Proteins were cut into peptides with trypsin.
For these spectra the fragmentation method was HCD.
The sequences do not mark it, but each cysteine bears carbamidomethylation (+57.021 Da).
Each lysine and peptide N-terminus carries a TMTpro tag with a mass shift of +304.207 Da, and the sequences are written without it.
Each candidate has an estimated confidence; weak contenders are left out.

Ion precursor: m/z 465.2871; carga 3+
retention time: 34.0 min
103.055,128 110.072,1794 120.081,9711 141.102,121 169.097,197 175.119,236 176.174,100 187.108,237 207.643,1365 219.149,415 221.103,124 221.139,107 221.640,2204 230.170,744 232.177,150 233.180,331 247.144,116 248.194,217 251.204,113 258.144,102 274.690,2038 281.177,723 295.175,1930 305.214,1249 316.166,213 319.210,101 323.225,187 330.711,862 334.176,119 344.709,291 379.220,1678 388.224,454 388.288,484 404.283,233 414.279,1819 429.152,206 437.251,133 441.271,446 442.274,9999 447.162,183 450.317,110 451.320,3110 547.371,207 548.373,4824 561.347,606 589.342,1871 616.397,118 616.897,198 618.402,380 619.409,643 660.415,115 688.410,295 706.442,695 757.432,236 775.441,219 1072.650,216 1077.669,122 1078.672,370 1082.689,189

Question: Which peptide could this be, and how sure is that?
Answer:
1. HFVSAPK, 0.98

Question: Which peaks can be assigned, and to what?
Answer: 451.320 = y1; 548.373 = y2; 274.690 = y2^2+; 619.409 = y3; 706.442 = y4; 442.274 = b1; 221.640 = b1^2+; 589.342 = b2; 295.175 = b2^2+; 688.410 = b3; 344.709 = b3^2+; 775.441 = b4; 388.224 = b4^2+; 757.432 = b4-H2O; 379.220 = b4-H2O^2+; 414.279 = a1; 561.347 = a2; 660.415 = a3; 141.102 = int(AP-CO); 169.097 = int(AP); 187.108 = int(VS); 219.149 = int(FV-CO); 247.144 = int(FV); 258.144 = int(VSA); 316.166 = int(FVS-H2O); 334.176 = int(FVS); 110.072 = immonium H; 120.081 = immonium F; 305.214 = intact tag